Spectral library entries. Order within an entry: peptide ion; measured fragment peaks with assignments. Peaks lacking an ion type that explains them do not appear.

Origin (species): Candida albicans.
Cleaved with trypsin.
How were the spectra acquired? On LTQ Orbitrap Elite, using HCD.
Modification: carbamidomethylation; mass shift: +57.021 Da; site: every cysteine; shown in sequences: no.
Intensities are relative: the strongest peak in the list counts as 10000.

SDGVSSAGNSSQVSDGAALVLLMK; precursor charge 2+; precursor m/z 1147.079
101.072 [2868] imm Q, 129.103 [10000] y1-H2O, 130.087 [4189] y1-NH3,
147.114 [6277] y1, 203.069 [2257] b2, 244.131 [2485] internal GVS,
260.089 [7249] b3, 272.126 [3114] internal DGV, 278.155 [5571] y2,
331.163 [3828] a4, 359.159 [2134] b4, 391.239 [4173] y3,
504.327 [5072] y4, 603.391 [2429] y5, 661.289 [2306] b8,
716.475 [3212] y6, 915.570 [4757] y9, 1117.630 [9862] y11,
1216.681 [3148] y12, 1518.805 [4100] y15, 1689.867 [5144] y17
Probability: 0.99

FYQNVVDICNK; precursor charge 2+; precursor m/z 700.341
101.072 [2874] imm Q, 120.082 [6870] imm F, 129.103 [6592] y1-H2O,
130.087 [1154] y1-NH3, 133.044 [690] imm C(cam), 136.077 [10000] imm Y,
147.114 [2720] y1, 261.160 [3567] y2, 283.145 [4111] a2,
311.142 [1152] b2, 325.152 [658] y5++, 342.178 [428] internal QNV,
389.150 [423] internal DIC, 404.162 [489] y3-NH3, 421.189 [2295] y3,
439.197 [444] b3, 534.270 [1143] y4, 536.269 [534] y9-H2O++,
649.300 [1512] y5, 748.368 [1584] y6, 847.438 [743] y7,
961.489 [884] y8, 962.475 [498] b8-NH3, 1072.510 [505] y9-NH3,
1089.538 [475] y9
Probability: 0.99

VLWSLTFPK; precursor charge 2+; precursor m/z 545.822
120.082 [10000] imm F, 129.103 [4670] y1-H2O, 130.087 [2427] y1-NH3,
147.114 [4607] y1, 159.093 [9727] imm W, 185.166 [9614] a2,
213.161 [3105] b2, 226.156 [1045] y2-H2O, 244.167 [6689] y2,
284.162 [1295] internal SLT-H2O, 294.183 [1284] y5-H2O++, 302.174 [865] internal SLT,
391.236 [2317] y3, 431.230 [1093] y7-NH3++, 492.284 [847] y4,
692.403 [3062] y6, 878.488 [4204] y7
Probability: 0.99